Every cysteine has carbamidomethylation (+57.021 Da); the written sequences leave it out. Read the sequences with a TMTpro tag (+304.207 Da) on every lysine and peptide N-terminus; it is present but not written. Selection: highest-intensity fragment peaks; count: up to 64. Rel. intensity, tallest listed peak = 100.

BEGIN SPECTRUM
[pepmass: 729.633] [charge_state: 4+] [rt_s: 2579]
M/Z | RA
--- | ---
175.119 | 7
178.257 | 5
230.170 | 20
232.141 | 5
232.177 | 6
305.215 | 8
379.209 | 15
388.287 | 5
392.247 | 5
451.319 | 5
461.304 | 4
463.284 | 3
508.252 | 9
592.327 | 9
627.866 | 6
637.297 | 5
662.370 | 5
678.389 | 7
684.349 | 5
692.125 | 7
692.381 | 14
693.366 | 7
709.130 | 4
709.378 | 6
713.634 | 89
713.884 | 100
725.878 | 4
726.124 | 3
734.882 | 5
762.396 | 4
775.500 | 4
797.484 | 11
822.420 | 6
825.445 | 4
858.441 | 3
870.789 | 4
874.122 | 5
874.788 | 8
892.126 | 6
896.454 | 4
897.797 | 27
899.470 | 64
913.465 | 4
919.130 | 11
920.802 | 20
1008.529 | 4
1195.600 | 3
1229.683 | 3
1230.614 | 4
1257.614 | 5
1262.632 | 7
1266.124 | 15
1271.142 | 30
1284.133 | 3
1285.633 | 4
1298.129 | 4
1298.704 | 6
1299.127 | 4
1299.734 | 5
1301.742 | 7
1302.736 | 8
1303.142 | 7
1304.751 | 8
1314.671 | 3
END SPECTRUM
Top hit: SAETEKEM[Oxidation]ANMKEEFGR (95%); alternatively SAETEKEMANM[Oxidation]KEEFGR (5%)
These differ only in where the modification sits.
Modified residues: oxidation on M8
Formula: C105[13C]21H206N26[15N]6O41S2
Theoretical neutral mass: 2914.4986 Da
Backbone bonds with an ion: 13 of 16
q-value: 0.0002
Protein match: Myosin-6 (Myh6, Q02566)
Location: 844-860
Species: Mus musculus
Neutral mass: 2914.503 Da
Residues whose order the peaks leave open: T4-E5, M8-A9, M11-K12
Annotated peaks (best match): 175.119: y(1) | 232.141: y(2) | 379.209: y(3) | 508.252: y(4) | 637.297: y(5) | 1314.671: y(8) | 1262.632: y(16)²⁺ | 392.247: b(1) | 463.284: b(2) | 592.327: b(3) | 822.420: b(5) | 627.866: b(6)²⁺ | 692.381: b(7)²⁺ | 858.441: b(10)²⁺ | 713.634: precursor-CH4SO⁴⁺ | 305.215: tag ion | 713.884: precursor-CH4SO⁴⁺+i

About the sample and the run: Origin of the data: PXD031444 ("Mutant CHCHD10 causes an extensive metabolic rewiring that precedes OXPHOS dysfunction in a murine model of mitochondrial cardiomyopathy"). This one is from Mus musculus. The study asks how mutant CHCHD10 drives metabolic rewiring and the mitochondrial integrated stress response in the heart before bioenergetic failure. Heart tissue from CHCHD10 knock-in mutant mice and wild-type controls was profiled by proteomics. Heart tissue was minced, homogenized and lysed in 9 M urea, 50 mM Tris pH 8 with phosphatase and protease inhibitors. LC-MS/MS was run on an Orbitrap Fusion Lumos. Conditions of this sample: material: heart. Digestion: trypsin. MS2 spectra: HCD, acquired on Orbitrap Fusion Lumos.